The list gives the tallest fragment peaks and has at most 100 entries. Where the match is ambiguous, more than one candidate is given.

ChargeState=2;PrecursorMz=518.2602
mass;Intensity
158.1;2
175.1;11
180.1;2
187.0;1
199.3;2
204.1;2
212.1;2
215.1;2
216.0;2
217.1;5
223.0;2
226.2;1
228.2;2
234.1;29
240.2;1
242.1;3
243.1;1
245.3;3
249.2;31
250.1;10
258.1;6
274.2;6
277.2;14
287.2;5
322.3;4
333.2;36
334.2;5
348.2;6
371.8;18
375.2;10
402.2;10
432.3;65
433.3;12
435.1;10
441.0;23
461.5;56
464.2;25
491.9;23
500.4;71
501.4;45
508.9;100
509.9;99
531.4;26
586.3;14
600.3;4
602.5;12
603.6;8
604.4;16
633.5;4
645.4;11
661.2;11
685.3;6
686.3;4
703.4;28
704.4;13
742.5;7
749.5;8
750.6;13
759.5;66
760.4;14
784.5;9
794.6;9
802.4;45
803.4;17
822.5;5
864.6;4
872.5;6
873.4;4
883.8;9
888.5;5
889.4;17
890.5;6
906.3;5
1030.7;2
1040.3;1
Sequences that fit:
1) GGGDM(ox)AVVVSK (confidence 99%)
PTMs: oxidation on M5
Chemical formula: C42H74N12O16S
Monoisotopic mass: 1034.5066 Da
Explained intensity: 46%
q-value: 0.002
Source protein: Tudor and KH domain-containing protein (TDRKH, Q9Y2W6)
Annotation:
precursor-H2O(2+) 508.9
y4 432.3
y9(2+) 461.5
b9 802.4
y3 333.2
y2 234.1
b8 703.4
y5 531.4
b9 M+1 803.4
b10 889.4
b7 604.4
b7-H2O 586.3
b8 M+1 704.4
y6 602.5
y4 M+1 433.3
y7(2+) 375.2
b9-H2O 784.5
y7 749.5
b10 M+1 890.5
b8-H2O 685.3
b4 287.2
y2-NH3 217.1
y8 864.6

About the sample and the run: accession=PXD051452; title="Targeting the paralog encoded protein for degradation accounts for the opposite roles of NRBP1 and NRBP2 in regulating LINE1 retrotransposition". Taxonomy: Homo sapiens. Conditions of this sample: strain: MCF-7; material: cells; extract: immunoprecipitate, in-gel trypsin digest. The enzyme used for digestion was trypsin. The fragment scans are low resolution (about ±0.5 m/z).